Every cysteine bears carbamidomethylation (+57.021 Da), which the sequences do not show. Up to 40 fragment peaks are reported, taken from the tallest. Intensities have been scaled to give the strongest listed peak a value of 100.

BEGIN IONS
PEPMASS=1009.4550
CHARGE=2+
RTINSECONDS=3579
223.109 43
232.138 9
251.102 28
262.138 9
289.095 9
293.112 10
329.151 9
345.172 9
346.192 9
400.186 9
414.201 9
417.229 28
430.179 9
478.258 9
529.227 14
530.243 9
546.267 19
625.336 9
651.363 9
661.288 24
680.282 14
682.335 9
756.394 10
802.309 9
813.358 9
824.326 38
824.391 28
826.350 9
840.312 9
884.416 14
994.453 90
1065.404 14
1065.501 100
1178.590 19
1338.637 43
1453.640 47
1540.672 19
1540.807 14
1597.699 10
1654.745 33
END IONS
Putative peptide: SYLGGSDCIAGIYDEANGR 0.99
Elemental formula: C84H128N24O32S | Calculated monoisotopic mass: 2016.8847 Da | Precursor error: +5.3 ppm | Explained intensity: 66% | Observed mass: 2016.895 Da | Order not shown by the fragments: S1-Y2, G11-Y13, E15-N17, G18-R19
Marked peaks:
mz,ion
223.109,a2+
232.138,y2+
251.102,b2+
329.151,y3-NH3+
529.227,y5-NH3+
546.267,y5+
661.288,y6+
680.282,b7+
840.312,b8+
884.416,y17++
994.453,y9+
1065.501,y10+
1178.590,y11+
1338.637,y12+
1453.640,y13+
1540.672,y14+
1597.699,y15+
1654.745,y16+

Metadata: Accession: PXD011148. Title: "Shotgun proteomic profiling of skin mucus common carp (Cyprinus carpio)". Organism: Cyprinus carpio. Sample details: material: skin mucus; treatment: Ichthyophthirius multifiliis exposure by cohabitation; time: 1 day post-exposure; group: exposed 1 day. Digestion protease: trypsin. The instrument used was TripleTOF 5600.